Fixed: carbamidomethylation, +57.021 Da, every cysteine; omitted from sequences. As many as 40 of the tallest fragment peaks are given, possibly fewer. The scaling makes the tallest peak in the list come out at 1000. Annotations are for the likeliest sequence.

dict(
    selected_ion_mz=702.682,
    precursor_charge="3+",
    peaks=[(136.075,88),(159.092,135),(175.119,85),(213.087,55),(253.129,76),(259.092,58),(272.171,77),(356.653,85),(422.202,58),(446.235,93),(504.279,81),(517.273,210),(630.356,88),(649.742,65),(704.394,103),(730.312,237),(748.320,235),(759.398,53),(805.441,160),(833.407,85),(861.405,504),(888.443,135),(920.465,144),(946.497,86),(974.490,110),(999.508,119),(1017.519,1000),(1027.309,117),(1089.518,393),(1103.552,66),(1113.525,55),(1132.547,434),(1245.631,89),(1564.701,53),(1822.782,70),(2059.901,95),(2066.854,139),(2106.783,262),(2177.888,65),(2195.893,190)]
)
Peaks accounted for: 175.119 y1 +R | 504.279 y4 +SEL | 704.394 y6 +SL | 805.441 y7 +T | 920.465 y8 +D | 1017.519 y9 +P | 1132.547 y10 +D | 1245.631 y11 +I | 748.320 b8 | 861.405 b9 +L | 974.490 b10 +I | 1089.518 b11 +D | 999.508 y9-H2O | 730.312 b8-H2O | 422.202 b9-H2O++ | 833.407 a9 | 946.497 a10 | 213.087 internal-DP
Match: RGSGDTSSLIDPDTSLSELR
Estimated probability: 0.90
PTMs: none
Formula: C85H144N26O36
Backbone bonds with an ion: 9 of 19
Taxon: Homo sapiens
Precursor neutral mass: 2105.024 Da
Order not shown by the fragments: R1-S8, S15-L16, S17-L19

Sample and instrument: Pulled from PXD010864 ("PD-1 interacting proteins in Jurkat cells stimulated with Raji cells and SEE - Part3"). organism=Homo sapiens. Sample details: strain: Jurkat T cells with Raji B cells; material: cell lysate; extract: Strep-Tactin affinity purification of PD-1 complexes. Digested with trypsin. Instrument used: Orbitrap Fusion Lumos. Multiply charged fragments may be listed at their singly charged m/z, since the data were charge-deconvoluted.